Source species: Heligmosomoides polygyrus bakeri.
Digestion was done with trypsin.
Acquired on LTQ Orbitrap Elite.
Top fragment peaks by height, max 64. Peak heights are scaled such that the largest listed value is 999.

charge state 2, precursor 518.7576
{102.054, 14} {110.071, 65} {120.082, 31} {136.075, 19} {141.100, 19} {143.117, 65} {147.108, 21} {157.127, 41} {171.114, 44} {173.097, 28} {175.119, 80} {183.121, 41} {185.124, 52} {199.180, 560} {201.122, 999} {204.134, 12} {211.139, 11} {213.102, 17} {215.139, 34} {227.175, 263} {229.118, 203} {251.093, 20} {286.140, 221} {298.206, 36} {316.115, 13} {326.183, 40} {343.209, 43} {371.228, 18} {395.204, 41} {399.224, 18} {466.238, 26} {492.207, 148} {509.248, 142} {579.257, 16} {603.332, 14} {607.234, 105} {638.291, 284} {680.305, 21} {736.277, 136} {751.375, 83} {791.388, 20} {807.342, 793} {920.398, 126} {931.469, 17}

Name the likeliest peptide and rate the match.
{"DLGLENGYR": 0.99}

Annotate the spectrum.
| m/z | ion |
|---|---|
| 201.122 | a2 |
| 638.291 | y5 |
| 286.140 | b3 |
| 229.118 | b2 |
| 509.248 | y4 |
| 751.375 | y6 |
| 175.119 | y1 |
| 143.117 | internal-LG-CO |
| 171.114 | internal-LG |
| 395.204 | y3 |
| 136.075 | imm Y |
| 399.224 | b4 |
| 371.228 | a4 |
| 102.054 | imm E |